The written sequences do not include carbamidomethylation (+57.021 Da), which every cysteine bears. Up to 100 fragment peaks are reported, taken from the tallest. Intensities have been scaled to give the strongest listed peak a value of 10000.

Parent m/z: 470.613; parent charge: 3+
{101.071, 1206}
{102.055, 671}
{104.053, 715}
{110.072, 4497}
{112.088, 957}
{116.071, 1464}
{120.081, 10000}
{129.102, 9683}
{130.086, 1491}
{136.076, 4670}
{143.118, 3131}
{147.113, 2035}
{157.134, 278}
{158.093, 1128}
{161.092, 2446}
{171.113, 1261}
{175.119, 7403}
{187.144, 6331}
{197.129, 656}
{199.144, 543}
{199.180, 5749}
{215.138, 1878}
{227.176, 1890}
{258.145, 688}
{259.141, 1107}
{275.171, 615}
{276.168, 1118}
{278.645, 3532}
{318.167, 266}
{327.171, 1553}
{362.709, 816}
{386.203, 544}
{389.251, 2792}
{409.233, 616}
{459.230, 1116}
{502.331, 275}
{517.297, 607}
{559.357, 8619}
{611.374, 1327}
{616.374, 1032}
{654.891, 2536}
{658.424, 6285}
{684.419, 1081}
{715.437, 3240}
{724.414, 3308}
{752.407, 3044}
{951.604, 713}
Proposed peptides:
#1 TSNRPPVVGILTR 99%
Monoisotopic mass: 1408.8150 Da
Matched intensity: 42%
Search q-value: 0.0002
Precursor neutral mass: 1408.817 Da
Ions assigned:
ion	m/z
imm(R-NH3)	112.09
y1-NH3	158.09
a2	161.09
y1	175.12
y2-NH3	259.14
y2	276.17
b5(2+)	278.65
b6-H2O(2+)	318.17
b6(2+)	327.17
y3	389.25
b4	459.23
y4	502.33
y5	559.36
y11(2+)	611.37
y12(2+)	654.89
y6	658.42
a7	724.41
b7	752.41
y9	951.60

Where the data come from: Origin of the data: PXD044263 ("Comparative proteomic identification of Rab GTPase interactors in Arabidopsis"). Species: Arabidopsis thaliana. Sample details: strain: Col-0; material: roots; treatment: naphthyl acetic acid; dose: 5 µM; time: 3 days after treatment (17 days growth); medium: 0.3x Murashige and Skoog, 1% sucrose, liquid; extract: anti-GFP co-immunoprecipitation of crosslinked microsomes. Protease for the digest: trypsin. The instrument was Q Exactive.